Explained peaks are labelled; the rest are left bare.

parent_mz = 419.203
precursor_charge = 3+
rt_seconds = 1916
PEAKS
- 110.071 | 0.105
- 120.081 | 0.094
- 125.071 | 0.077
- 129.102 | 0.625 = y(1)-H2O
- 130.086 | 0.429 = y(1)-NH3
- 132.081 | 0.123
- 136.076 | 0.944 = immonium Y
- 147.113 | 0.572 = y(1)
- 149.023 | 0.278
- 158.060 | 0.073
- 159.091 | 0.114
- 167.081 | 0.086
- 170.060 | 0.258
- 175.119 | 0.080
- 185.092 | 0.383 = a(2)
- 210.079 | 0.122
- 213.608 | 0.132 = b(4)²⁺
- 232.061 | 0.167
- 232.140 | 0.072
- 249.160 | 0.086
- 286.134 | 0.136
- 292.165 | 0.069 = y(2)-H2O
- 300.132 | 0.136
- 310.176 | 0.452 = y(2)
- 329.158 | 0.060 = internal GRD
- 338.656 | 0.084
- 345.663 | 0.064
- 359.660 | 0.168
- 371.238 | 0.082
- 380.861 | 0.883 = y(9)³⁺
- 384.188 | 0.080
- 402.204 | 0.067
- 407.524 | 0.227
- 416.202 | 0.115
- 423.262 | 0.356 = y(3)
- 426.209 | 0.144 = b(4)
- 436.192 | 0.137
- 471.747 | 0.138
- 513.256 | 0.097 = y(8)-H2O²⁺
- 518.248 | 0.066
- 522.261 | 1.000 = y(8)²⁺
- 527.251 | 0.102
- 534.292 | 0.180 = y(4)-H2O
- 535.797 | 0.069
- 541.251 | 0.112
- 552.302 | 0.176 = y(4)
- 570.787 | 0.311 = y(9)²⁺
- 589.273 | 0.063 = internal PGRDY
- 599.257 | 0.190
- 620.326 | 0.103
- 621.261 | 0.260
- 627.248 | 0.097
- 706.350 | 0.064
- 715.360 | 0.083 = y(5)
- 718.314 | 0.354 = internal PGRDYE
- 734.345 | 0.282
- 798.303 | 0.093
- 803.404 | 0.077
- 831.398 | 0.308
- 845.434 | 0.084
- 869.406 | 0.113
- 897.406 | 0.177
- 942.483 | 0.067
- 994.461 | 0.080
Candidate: DPGRDYELYK - confident
Chemical formula: C56H82N14O19; Explained intensity: 57%; From protein: THO complex subunit 5 (THOC5, Q13769); Location: 47-56

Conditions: This sample is of Homo sapiens origin. For digestion, trypsin was used. Fragmentation technique: HCD.